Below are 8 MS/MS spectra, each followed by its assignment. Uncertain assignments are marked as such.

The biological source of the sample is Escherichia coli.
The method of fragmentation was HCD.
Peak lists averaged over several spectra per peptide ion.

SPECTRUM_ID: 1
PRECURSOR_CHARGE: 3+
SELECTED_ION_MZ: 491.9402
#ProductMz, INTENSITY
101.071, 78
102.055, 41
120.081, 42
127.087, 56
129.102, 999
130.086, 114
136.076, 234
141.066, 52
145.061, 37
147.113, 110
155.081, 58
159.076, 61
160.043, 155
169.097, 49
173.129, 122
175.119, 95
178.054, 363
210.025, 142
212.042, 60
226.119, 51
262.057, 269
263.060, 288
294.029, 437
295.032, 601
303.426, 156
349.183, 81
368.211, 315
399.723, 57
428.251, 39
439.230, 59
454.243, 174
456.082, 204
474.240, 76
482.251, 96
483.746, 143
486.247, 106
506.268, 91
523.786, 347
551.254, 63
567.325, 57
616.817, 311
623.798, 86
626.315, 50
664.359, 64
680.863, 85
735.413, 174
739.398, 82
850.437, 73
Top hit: IKGEPVDPAKTYR - 0.99
Explained intensity: 28%; Species: Escherichia coli
Labelled peaks: 175.119 [y(1) +R] | 439.230 [y(3) +TY] | 567.325 [y(4) +K] | 735.413 [y(6) +PA] | 368.211 [y(6)++] | 850.437 [y(7) +D] | 523.786 [y(9)++ +PV] | 616.817 [y(11)++ +GE] | 680.863 [y(12)++ +K] | 454.243 [y(12)+++] | 428.251 [b(4)] | 739.398 [b(7) +PVD] | 102.055 [imm(E)] | 136.076 [imm(Y)]

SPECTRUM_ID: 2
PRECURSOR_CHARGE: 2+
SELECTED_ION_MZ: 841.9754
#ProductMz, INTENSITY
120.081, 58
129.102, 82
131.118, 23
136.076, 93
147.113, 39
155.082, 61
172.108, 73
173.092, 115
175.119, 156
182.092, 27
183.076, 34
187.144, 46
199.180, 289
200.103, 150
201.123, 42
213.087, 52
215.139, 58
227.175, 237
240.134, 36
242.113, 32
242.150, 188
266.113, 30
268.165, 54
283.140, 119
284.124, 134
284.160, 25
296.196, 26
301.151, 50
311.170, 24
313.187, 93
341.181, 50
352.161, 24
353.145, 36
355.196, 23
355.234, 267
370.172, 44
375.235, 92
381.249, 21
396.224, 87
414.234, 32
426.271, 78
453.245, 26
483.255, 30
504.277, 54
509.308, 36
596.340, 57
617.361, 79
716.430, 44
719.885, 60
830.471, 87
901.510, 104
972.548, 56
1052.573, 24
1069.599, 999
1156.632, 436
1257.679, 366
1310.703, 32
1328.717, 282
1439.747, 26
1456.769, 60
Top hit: ILQATSPAANVLETVR - 0.99
Explained intensity: 81%; Species: Escherichia coli
Labelled peaks: 175.119 [y(1) +R] | 375.235 [y(3) +TV] | 504.277 [y(4) +E] | 617.361 [y(5) +L] | 716.430 [y(6) +V] | 830.471 [y(7) +N] | 901.510 [y(8) +A] | 972.548 [y(9) +A] | 1069.599 [y(10) +P] | 1156.632 [y(11) +S] | 1257.679 [y(12) +T] | 1328.717 [y(13) +A] | 1456.769 [y(14) +Q] | 227.175 [b(2) +IL] | 355.234 [b(3) +Q] | 426.271 [b(4) +A] | 1052.573 [y(10)-NH3] | 1310.703 [y(13)-H2O] | 1439.747 [y(14)-NH3] | 719.885 [y(14)-H2O++] | 509.308 [b(5)-H2O] | 596.340 [b(6)-H2O] | 199.180 [a(2)] | 155.082 [int AT-H2O] | 172.108 [int QA-CO] | 173.092 [int AT] | 200.103 [int QA] | 201.123 [int TV] | 240.134 [int PAA] | 242.150 [int LQ] | 283.140 [int QAT-H2O] | 301.151 [int QAT] | 313.187 [int LQA] | 414.234 [int LQAT] | 453.245 [int PAANV]

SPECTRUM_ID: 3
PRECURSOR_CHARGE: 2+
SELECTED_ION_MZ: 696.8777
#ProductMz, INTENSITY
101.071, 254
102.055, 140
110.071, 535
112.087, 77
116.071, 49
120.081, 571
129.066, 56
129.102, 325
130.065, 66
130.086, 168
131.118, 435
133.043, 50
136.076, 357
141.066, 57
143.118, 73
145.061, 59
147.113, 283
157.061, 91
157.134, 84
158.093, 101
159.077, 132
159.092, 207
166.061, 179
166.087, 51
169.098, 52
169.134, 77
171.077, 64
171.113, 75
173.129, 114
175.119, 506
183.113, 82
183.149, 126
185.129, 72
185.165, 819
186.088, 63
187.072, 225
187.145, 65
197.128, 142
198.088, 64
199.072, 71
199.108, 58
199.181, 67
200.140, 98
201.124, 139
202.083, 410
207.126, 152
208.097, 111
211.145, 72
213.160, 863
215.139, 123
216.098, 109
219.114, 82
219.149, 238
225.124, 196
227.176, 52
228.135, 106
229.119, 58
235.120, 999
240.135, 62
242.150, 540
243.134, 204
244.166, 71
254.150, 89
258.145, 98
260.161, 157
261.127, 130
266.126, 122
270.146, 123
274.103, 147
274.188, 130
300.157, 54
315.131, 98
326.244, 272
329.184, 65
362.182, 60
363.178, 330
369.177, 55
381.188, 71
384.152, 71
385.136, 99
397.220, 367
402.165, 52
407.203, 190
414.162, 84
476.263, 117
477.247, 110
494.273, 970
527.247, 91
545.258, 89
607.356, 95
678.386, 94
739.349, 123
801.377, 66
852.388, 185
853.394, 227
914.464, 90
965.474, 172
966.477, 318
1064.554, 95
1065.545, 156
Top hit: IQSGELSAIPHQL - 0.99
Explained intensity: 22%; Species: Escherichia coli
Labelled peaks: 260.161 [y(2) +QL] | 397.220 [y(3) +H] | 494.273 [y(4) +P] | 607.356 [y(5) +I] | 242.150 [b(2) +IQ] | 329.184 [b(3) +S] | 243.134 [y(2)-NH3] | 476.263 [y(4)-H2O] | 477.247 [y(4)-NH3] | 225.124 [b(2)-NH3] | 369.177 [b(4)-NH3] | 101.071 [imm(Q)] | 102.055 [imm(E)] | 110.071 [imm(H)]

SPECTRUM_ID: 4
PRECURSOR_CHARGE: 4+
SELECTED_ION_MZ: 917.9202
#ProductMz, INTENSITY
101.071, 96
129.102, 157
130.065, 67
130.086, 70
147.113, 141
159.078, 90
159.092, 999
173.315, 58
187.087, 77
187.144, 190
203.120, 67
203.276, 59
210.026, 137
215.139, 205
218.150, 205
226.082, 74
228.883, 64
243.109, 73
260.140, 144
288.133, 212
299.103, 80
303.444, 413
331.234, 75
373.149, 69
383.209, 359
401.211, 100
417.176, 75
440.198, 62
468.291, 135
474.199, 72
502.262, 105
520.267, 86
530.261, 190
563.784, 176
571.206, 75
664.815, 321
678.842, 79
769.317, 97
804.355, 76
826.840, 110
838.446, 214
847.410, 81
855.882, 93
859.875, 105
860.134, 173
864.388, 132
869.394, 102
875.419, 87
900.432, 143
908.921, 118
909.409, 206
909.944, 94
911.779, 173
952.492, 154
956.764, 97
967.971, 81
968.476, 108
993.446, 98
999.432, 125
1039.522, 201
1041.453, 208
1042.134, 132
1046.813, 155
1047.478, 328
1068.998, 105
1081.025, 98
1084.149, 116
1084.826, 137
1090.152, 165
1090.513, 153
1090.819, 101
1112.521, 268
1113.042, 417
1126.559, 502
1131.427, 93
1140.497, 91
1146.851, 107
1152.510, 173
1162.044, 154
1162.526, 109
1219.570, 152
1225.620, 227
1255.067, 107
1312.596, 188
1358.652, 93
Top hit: ITWEGSQN[Deamidated]QDADVSSDGKFM[Oxidation]VMVSSNGGQQHIAK - 0.80; ITWEGSQN[Deamidated]QDADVSSDGKFMVM[Oxidation]VSSNGGQQHIAK - 0.15
The fragments leave the site open.
Species: Escherichia coli
Labelled peaks (best match): 147.113 [y(1) +K] | 218.150 [y(2) +A] | 331.234 [y(3) +I] | 468.291 [y(4) +H] | 838.446 [y(8)] | 952.492 [y(9) +N] | 1039.522 [y(10) +S] | 520.267 [y(10)++] | 1126.559 [y(11) +S] | 563.784 [y(11)++] | 1225.620 [y(12) +V] | 678.842 [y(13)++ +M] | 875.419 [y(16)++ +FM[Oxidation]V] | 967.971 [y(18)++ +GK] | 1068.998 [y(20)++ +SD] | 1112.521 [y(21)++ +S] | 1162.044 [y(22)++ +V] | 1219.570 [y(23)++ +D] | 1255.067 [y(24)++ +A] | 1312.596 [y(25)++ +D] | 1090.152 [y(31)+++] | 864.388 [y(32)++++ +W] | 215.139 [b(2) +IT] | 401.211 [b(3) +W] | 530.261 [b(4) +E] | 129.102 [y(1)-H2O] | 130.086 [y(1)-NH3] | 383.209 [b(3)-H2O] | 187.144 [a(2)] | 502.262 [a(4)] | 243.109 [int GGQ] | 260.140 [int TW-CO] | 288.133 [int TW] | 373.149 [int WEG] | 417.176 [int TWE] | 474.199 [int TWEG] | 101.071 [imm(Q)] | 159.092 [imm(W)] | 968.476 [y(18)++ isotope]

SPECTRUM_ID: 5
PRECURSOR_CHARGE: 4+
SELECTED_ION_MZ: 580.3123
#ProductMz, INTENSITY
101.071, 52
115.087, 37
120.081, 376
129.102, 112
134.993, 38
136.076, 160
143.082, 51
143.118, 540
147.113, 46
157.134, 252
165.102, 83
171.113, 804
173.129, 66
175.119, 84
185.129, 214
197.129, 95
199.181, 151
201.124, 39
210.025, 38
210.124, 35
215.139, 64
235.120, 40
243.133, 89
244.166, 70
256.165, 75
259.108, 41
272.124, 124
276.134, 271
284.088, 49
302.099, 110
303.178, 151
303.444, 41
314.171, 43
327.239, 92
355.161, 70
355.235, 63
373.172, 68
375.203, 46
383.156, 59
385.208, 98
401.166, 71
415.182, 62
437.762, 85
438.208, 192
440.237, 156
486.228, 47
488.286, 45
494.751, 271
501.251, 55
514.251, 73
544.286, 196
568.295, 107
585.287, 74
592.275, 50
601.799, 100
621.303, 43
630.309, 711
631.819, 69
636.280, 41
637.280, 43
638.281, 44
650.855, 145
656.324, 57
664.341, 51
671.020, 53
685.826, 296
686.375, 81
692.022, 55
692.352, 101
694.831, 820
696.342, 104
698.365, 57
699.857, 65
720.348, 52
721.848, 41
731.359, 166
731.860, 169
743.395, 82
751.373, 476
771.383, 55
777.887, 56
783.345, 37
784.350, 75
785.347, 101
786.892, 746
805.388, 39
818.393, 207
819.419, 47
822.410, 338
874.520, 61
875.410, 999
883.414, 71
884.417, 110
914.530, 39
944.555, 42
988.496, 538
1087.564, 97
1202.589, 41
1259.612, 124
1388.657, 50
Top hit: IIQLKLEQQALM[Oxidation]KESDEASK - 0.90
Explained intensity: 14%; Species: Escherichia coli
Labelled peaks: 147.113 [y(1) +K] | 636.280 [y(6)] | 383.156 [y(7)++ +E] | 805.388 [y(14)++] | 355.235 [b(3) +IIQ] | 129.102 [y(1)-H2O] | 875.410 [y(8)-H2O] | 438.208 [y(8)-H2O++] | 731.860 [y(13)-H2O++] | 199.181 [a(2)] | 327.239 [a(3)] | 101.071 [imm(Q)]

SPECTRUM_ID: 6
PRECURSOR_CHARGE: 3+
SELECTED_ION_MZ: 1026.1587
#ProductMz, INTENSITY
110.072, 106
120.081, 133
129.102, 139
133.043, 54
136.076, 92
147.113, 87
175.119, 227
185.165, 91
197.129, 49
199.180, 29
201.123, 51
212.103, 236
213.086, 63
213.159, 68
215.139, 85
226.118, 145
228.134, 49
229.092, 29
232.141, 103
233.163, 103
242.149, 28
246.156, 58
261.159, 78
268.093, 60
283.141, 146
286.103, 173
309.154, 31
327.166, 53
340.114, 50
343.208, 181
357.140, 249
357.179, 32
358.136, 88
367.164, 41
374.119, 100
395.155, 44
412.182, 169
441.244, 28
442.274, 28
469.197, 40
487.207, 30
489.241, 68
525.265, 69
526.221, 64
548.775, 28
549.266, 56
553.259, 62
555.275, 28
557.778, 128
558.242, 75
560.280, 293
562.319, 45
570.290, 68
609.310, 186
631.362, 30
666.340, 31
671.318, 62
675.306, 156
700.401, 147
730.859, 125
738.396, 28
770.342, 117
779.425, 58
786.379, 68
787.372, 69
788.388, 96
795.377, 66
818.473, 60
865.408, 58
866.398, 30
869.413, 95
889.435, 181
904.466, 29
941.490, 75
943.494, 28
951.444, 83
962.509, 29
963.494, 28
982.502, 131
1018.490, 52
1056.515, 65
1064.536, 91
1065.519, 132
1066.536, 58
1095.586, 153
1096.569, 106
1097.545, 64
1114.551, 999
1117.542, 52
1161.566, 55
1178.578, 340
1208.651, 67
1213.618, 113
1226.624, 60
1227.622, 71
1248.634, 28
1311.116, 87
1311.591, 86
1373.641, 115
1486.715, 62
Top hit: ISIGPHC[Carbamidomethyl]WLNPN[Deamidated]AELC[Carbamidomethyl]VPQTIDAGAEGR - 0.95
Explained intensity: 36%; Species: Escherichia coli
Labelled peaks: 175.119 [y(1) +R] | 232.141 [y(2) +G] | 489.241 [y(5) +GAE] | 560.280 [y(6) +A] | 675.306 [y(7) +D] | 788.388 [y(8) +I] | 889.435 [y(9) +T] | 1114.551 [y(11) +PQ] | 557.778 [y(11)++] | 1213.618 [y(12) +V] | 1373.641 [y(13) +C[Carbamidomethyl]] | 201.123 [b(2) +IS] | 951.444 [b(8)] | 1064.536 [b(9) +L] | 1178.578 [b(10) +N] | 548.775 [y(11)-H2O++] | 549.266 [y(11)-NH3++] | 309.154 [int PQT-H2O] | 327.166 [int PQT] | 357.179 [int IDAG] | 395.155 [int PHC[Carbamidomethyl]] | 555.275 [int PQTID] | 110.072 [imm(H)] | 133.043 [imm(C(cam))]

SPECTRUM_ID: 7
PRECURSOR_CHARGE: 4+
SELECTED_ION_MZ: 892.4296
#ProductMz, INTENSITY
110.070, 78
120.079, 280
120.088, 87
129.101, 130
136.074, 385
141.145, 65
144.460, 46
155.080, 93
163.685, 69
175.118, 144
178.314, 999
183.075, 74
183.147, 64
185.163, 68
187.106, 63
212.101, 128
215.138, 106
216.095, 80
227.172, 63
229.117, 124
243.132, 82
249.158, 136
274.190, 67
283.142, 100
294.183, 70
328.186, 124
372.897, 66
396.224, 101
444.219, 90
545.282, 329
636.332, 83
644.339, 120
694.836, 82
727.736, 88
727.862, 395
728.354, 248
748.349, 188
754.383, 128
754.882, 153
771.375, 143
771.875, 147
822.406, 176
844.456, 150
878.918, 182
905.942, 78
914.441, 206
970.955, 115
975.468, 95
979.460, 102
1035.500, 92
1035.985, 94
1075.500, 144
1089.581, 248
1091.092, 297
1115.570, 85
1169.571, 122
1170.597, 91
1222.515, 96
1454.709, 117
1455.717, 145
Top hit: IDVMLDSDGQFYLLEANTSPGMTSHSLVPMAAR - 0.90
Explained intensity: 40%; Species: Escherichia coli
Labelled peaks: 175.118 [y(1) +R] | 545.282 [y(5)] | 644.339 [y(6) +V] | 844.456 [y(8) +SL] | 1454.709 [y(14)] | 727.862 [y(14)++] | 771.375 [y(15)++ +S] | 878.918 [y(17)++ +NT] | 914.441 [y(18)++ +A] | 1035.500 [y(20)++ +LE] | 728.354 [y(21)+++ +L] | 229.117 [b(2) +ID] | 328.186 [b(3) +V] | 110.070 [imm(H)] | 120.079 [imm(F)] | 136.074 [imm(Y)] | 771.875 [y(15)++ isotope] | 1035.985 [y(20)++ isotope] | 1455.717 [y(14) isotope]

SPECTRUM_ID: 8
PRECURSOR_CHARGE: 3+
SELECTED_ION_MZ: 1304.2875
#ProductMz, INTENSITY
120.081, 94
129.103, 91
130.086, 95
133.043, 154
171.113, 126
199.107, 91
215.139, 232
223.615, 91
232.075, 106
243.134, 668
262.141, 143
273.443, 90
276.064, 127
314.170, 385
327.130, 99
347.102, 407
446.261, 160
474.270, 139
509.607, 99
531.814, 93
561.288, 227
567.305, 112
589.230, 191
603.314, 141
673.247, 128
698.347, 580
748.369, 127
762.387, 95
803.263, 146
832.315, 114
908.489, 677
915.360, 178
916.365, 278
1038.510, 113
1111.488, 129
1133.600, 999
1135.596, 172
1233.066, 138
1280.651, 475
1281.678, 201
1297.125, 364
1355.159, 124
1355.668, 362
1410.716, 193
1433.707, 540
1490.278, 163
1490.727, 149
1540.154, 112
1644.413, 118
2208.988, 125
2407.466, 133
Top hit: IEAC[Carbamidomethyl]DENTIGVVPTFGVTYTGNYEFPQPLHDALDK - 0.90
Explained intensity: 67%
Labelled peaks: 262.141 [y(2) +DK] | 446.261 [y(4) +AL] | 561.288 [y(5) +D] | 698.347 [y(6) +H] | 908.489 [y(8) +PL] | 1133.600 [y(10) +PQ] | 567.305 [y(10)++] | 1280.651 [y(11) +F] | 1355.159 [y(24)++] | 243.134 [b(2) +IE] | 314.170 [b(3) +A] | 589.230 [b(5) +C[Carbamidomethyl]D] | 832.315 [b(7) +EN] | 129.103 [y(1)-H2O] | 130.086 [y(1)-NH3] | 1297.125 [y(23)-NH3++] | 915.360 [b(8)-H2O] | 215.139 [a(2)] | 171.113 [int IG] | 199.107 [int PT] | 232.075 [int AC[Carbamidomethyl]] | 276.064 [int C[Carbamidomethyl]D] | 347.102 [int AC[Carbamidomethyl]D] | 603.314 [int PTFGVT] | 120.081 [imm(F)] | 133.043 [imm(C(cam))] | 1355.668 [y(24)++ isotope]